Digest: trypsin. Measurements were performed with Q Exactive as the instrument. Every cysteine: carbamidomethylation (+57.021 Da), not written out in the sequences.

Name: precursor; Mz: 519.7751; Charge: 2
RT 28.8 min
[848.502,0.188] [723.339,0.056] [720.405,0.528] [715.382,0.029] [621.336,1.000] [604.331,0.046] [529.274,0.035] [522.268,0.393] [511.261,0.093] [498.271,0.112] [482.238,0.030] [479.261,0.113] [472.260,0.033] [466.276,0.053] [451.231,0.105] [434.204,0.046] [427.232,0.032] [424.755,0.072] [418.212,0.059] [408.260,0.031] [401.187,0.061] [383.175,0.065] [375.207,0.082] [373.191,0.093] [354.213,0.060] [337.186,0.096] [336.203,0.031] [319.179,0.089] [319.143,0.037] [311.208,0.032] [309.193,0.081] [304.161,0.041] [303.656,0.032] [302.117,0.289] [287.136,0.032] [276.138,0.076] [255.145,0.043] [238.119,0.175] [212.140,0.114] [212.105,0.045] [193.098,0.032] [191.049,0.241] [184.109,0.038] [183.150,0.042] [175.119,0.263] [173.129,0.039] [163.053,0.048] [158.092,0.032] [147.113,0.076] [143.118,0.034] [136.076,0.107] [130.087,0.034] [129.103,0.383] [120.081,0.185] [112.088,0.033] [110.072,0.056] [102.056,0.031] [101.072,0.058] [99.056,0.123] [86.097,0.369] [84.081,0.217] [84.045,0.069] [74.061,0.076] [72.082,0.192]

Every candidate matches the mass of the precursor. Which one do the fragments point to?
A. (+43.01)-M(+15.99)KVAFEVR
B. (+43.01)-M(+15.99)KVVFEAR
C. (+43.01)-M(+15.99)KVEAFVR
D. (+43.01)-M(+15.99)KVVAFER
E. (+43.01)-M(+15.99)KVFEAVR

It's D: (+43.01)-M(+15.99)KVVAFER.

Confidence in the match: 90%
Peaks accounted for:
175.119	y1
304.161	y2
451.231	y3
522.268	y4
621.336	y5
720.405	y6
848.502	y7
424.755	y7 2+
191.049	b1
319.143	b2
418.212	b3
158.092	y1-NH3
287.136	y2-NH3
434.204	y3-NH3
255.145	b2-CH4SO
302.117	b2-NH3
354.213	b3-CH4SO
401.187	b3-NH3
163.053	a1
511.261	p-NH3 2+
72.082	imm(V)
84.045	imm(E-H2O)
84.081	imm(K-NH3)
102.056	imm(E)
112.088	imm(R-NH3)
120.081	imm(F)